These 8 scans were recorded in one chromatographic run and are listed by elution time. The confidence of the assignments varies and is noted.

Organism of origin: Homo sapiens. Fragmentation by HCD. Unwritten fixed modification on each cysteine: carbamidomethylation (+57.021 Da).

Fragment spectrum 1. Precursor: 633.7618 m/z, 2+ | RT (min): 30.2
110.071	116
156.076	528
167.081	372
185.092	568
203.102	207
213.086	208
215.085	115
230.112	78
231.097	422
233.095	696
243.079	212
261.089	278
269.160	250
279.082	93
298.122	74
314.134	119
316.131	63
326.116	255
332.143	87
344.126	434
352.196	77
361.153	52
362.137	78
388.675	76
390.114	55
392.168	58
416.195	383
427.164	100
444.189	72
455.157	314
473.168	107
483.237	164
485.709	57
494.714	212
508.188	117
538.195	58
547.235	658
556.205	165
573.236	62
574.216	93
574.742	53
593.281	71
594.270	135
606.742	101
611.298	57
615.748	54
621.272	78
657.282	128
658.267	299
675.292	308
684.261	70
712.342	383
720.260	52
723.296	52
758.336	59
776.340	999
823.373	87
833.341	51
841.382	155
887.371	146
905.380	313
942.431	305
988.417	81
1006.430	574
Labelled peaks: {"y1": 156.076, "y2": 269.160, "y3": 416.195, "y4": 547.235, "y5": 675.292, "y6": 776.340, "y6^2": 388.675, "y7": 905.380, "y8": 1006.430, "b2": 261.089, "b3": 362.137, "y3-CH4SO": 352.196, "y4-CH4SO": 483.237, "y5-CH4SO": 611.298, "y5-NH3": 658.267, "y6-CH4SO": 712.342, "y6-H2O": 758.336, "y7-CH4SO": 841.382, "y7-H2O": 887.371, "y7-H2O^2": 444.189, "y8-CH4SO": 942.431, "y8-H2O": 988.417, "y8-H2O^2": 494.714, "b2-H2O": 243.079, "b3-H2O": 344.126, "b4-H2O": 473.168, "b5-H2O": 574.216, "a2": 233.095, "int(TE-CO)": 203.102, "int(TE-H2O)": 213.086, "int(TQ)": 230.112, "int(TE)": 231.097, "int(MM[Oxidation])": 279.082, "int(TET-H2O)": 314.134, "int(TET)": 332.143, "int(TQM)": 361.153, "int(MM[Oxidation]I)": 392.168, "int(TQMM[Oxidation])": 508.188, "imm(H)": 110.071}
Possible sequences:
- EMTETQMM[Oxidation]IH, fairly confident
Mods: oxidation on M8
Elemental formula: C50H83N13O19S3
Observed mass: 1265.509 Da

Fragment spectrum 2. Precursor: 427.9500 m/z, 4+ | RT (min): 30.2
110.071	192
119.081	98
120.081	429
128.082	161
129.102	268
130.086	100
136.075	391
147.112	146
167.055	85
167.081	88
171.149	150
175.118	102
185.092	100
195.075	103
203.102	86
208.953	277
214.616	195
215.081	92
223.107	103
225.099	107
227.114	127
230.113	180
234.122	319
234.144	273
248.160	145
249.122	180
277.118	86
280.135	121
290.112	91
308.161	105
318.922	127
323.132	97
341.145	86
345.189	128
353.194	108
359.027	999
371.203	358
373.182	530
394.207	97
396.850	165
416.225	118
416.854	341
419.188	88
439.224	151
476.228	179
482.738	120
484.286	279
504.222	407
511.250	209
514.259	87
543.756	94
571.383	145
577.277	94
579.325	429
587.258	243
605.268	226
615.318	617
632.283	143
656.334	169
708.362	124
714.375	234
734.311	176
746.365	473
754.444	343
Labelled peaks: {"y1": 147.112, "y2": 234.144, "y3": 371.203, "y4": 484.286, "y6": 746.365, "b3": 373.182, "b4": 504.222, "b5": 605.268, "b6": 734.311, "y1-H2O": 129.102, "y1-NH3": 130.086, "y3-H2O": 353.194, "y9-H2O^2": 543.756, "b2-NH3": 227.114, "b5-H2O": 587.258, "a3": 345.189, "a4": 476.228, "a5": 577.277, "imm(H)": 110.071}
Possible sequences:
- SREMTETQMMIHSK, confident
Mods: none
Elemental formula: C68H117N21O24S3
Observed mass: 1707.771 Da

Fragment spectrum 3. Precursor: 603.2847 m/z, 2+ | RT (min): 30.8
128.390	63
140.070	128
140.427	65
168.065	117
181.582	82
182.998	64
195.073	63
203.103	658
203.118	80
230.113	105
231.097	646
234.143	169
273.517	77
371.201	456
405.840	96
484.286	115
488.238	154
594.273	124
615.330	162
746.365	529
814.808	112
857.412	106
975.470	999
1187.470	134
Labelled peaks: {"y2": 234.143, "y3": 371.201, "y4": 484.286, "y5": 615.330, "y6": 746.365, "y8": 975.470, "y8^2": 488.238, "b2": 231.097, "a2": 203.103, "prec-H2O^2": 594.273, "int(TQ)": 230.113}
Possible sequences:
- TETQMMIHSK, confident
Mods: none
Elemental formula: C49H84N14O17S2
Observed mass: 1204.555 Da

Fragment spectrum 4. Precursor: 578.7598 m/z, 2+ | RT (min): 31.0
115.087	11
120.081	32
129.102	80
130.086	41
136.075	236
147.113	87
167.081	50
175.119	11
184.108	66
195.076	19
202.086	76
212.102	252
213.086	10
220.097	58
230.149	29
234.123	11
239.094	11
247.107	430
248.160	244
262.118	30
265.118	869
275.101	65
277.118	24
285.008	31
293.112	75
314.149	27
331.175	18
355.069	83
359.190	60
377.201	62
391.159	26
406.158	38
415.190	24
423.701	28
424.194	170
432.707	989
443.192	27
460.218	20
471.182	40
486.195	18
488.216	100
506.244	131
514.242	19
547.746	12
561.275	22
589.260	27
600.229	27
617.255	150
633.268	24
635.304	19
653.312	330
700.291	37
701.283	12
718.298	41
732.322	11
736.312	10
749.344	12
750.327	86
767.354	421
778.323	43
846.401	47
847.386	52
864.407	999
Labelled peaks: {"y1": 147.113, "y2": 248.160, "y3": 377.201, "y4": 506.244, "y5": 653.312, "y6": 767.354, "y7": 864.407, "y7^2": 432.707, "y8^2": 514.242, "b2": 293.112, "y1-H2O": 129.102, "y1-NH3": 130.086, "y2-H2O": 230.149, "y3-H2O": 359.190, "y5-H2O": 635.304, "y6-H2O": 749.344, "y6-NH3": 750.327, "y7-H2O": 846.401, "y7-NH3": 847.386, "y7-H2O^2": 423.701, "y7-NH3^2": 424.194, "b2-H2O": 275.101, "b4-H2O": 486.195, "b5-H2O": 633.268, "a2": 265.118, "int(PN-CO)": 184.108, "int(PN)": 212.102, "int(NF-CO)": 234.123, "int(NF)": 262.118, "int(FE)": 277.118, "int(NFE)": 391.159, "int(FEE)": 406.158, "int(PNFE)": 488.216, "int(PNFEE)": 617.255, "int(PNFEET)": 718.298, "imm(F)": 120.081, "imm(Y)": 136.075}
Possible sequences:
- EYPNFEETK, confident
Mods: none
Elemental formula: C52H73N11O19
Observed mass: 1155.505 Da

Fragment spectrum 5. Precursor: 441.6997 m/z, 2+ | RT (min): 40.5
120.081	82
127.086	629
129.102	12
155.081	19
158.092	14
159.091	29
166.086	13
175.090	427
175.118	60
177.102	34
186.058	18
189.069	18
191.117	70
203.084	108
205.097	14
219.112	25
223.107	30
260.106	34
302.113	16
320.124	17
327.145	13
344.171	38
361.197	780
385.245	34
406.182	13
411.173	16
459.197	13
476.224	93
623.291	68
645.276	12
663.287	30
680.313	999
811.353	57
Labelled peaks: {"y1": 175.118, "y2": 361.197, "y3": 476.224, "y4": 623.291, "y5": 680.313, "y6": 811.353, "y6^2": 406.182, "b2": 203.084, "b3": 260.106, "y1-NH3": 158.092, "y2-NH3": 344.171, "y3-NH3": 459.197, "y5-NH3": 663.287, "a2": 175.090, "int(GF-CO)": 177.102, "int(MG)": 189.069, "int(GF)": 205.097, "int(DW)": 302.113, "int(GFD)": 320.124, "imm(F)": 120.081, "imm(W)": 159.091}
Possible sequences:
- AMGFDWR, confident
Mods: none
Elemental formula: C40H55N11O10S
Observed mass: 881.385 Da

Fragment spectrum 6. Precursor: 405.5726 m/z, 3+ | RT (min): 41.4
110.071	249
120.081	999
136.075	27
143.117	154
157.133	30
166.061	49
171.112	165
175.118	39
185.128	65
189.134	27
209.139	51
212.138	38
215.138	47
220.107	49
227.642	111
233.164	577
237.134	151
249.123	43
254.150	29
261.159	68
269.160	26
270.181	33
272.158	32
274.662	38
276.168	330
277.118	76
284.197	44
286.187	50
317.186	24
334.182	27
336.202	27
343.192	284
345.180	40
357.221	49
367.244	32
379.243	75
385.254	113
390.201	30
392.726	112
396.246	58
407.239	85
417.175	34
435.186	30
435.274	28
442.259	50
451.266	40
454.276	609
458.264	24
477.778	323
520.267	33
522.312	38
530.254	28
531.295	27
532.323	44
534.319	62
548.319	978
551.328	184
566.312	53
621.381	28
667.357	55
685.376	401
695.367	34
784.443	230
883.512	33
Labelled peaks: {"y3": 451.266, "y4": 548.319, "y4^2": 274.662, "y5": 685.376, "y5^2": 343.192, "y6": 784.443, "y6^2": 392.726, "y7": 883.512, "y7^2": 442.259, "y8^2": 477.778, "y9^2": 534.319, "b2": 261.159, "y4-NH3": 531.295, "a2": 233.164, "int(AV-CO)": 143.117, "int(IA-CO)": 157.133, "int(AV)": 171.112, "int(IA)": 185.128, "int(VH-CO)": 209.139, "int(VH)": 237.134, "int(AVV)": 270.181, "int(IAV)": 284.197, "int(VVH)": 336.202, "int(PLR)": 367.244, "int(AVVH)": 407.239, "imm(H)": 110.071, "imm(F)": 120.081, "imm(Y)": 136.075}
Possible sequences:
- FIAVVHPLRY, confident
Mods: none
Elemental formula: C60H91N15O12
Observed mass: 1213.696 Da

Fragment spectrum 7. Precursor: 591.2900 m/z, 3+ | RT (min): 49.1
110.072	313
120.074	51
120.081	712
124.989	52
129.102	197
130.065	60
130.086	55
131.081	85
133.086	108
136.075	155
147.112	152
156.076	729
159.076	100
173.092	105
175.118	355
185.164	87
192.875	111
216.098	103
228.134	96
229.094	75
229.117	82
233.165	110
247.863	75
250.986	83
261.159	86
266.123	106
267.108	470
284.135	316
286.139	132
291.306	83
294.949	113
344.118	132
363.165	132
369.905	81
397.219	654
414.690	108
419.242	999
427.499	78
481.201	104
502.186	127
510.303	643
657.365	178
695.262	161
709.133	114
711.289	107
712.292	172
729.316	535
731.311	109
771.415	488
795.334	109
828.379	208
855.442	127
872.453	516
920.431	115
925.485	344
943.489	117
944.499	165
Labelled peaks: {"y1": 156.076, "y2": 284.135, "y3": 397.219, "y4": 510.303, "y5": 657.365, "y6": 771.415, "y7": 872.453, "y8": 943.489, "b2": 159.076, "b5": 502.186, "b7": 729.316, "b8": 828.379, "y2-H2O": 266.123, "y2-NH3": 267.108, "y7-NH3": 855.442, "y8-H2O": 925.485, "b7-NH3": 712.292, "a2": 131.081, "int(AT)": 173.092, "int(TN)": 216.098, "int(LN)": 228.134, "int(NN)": 229.094, "int(DL)": 229.117, "int(FL-CO)": 233.165, "int(FL)": 261.159, "int(NND)": 344.118, "int(TNF)": 363.165, "imm(H)": 110.072, "imm(F)": 120.081, "y8 isotope": 944.499}
Possible sequences:
- ASNNDLNVATNFLLQH at M+1, tentative
- ASNNDLN[Deamidated]VATNFLLQH, doubtful
The 1 Da shift has two readings: isotope or deamidation.
Observed mass: 1770.848 Da (M+1 peak)

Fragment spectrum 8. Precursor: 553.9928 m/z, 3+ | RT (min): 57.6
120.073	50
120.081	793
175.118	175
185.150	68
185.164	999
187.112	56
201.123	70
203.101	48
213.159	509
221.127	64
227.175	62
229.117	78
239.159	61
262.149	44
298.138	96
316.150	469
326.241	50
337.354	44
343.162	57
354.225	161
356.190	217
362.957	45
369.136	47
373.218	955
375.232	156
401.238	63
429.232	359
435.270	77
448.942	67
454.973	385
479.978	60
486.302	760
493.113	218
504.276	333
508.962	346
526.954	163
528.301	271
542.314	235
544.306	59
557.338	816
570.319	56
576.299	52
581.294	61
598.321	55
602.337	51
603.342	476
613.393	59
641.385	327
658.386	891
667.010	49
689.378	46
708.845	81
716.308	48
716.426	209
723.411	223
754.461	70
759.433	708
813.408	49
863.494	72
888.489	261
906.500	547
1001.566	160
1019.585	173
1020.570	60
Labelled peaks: {"y1": 175.118, "y3": 373.218, "y3^2": 187.112, "y4": 486.302, "y5": 557.338, "y6": 658.386, "y7": 759.433, "y8": 906.500, "y9": 1019.585, "b2": 213.159, "b3": 326.241, "b5": 528.301, "b6": 641.385, "b7": 754.461, "y3-NH3": 356.190, "y8-H2O": 888.489, "y9-H2O": 1001.566, "a2": 185.164, "a6": 613.393, "int(IS)": 201.123, "int(TT)": 203.101, "int(IL)": 227.175, "int(DI)": 229.117, "int(ISD-H2O)": 298.138, "int(ISD)": 316.150, "int(ISDI)": 429.232, "imm(F)": 120.081}
Possible sequences:
- LVISDILFTTALPTR, confident
Mods: none
Elemental formula: C77H130N18O22
Observed mass: 1658.957 Da